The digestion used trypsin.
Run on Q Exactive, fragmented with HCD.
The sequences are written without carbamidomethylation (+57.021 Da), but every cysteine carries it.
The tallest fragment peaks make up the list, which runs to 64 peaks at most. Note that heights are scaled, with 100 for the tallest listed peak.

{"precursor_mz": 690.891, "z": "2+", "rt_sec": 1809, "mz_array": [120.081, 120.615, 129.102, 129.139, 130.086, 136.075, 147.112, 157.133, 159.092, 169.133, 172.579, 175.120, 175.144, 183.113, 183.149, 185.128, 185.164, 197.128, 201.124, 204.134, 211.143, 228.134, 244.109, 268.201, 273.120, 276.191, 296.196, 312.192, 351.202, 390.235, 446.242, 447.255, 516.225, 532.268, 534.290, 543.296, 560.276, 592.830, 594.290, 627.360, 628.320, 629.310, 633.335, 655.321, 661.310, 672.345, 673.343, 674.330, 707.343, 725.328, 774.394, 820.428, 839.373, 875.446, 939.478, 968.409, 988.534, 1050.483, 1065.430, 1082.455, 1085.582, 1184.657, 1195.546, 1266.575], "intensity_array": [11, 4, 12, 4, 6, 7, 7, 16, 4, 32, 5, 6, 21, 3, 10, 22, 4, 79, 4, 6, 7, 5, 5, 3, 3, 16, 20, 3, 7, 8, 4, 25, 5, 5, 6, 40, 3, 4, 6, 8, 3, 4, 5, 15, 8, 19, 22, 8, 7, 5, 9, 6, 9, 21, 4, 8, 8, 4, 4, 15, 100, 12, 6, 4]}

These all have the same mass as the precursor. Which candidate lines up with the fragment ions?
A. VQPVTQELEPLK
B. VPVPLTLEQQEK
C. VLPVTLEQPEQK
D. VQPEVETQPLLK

Which one? B, VPVPLTLEQQEK. Matched fragment ions of the b and y series: 2 for A, 12 for B, 1 for C and 2 for D.

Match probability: 0.99
Fragment ions:
ion	m/z
y1-H2O	129.10
y1-NH3	130.09
y1	147.11
a2	169.13
int PL-CO	183.15
b2	197.13
int PL	211.14
a3	268.20
b3	296.20
int PLT	312.19
y4	532.27
y9-H2O++	534.29
y9++	543.30
y10++	592.83
y5	661.31
y6	774.39
y7	875.45
y8	988.53
y9	1085.58
y10	1184.66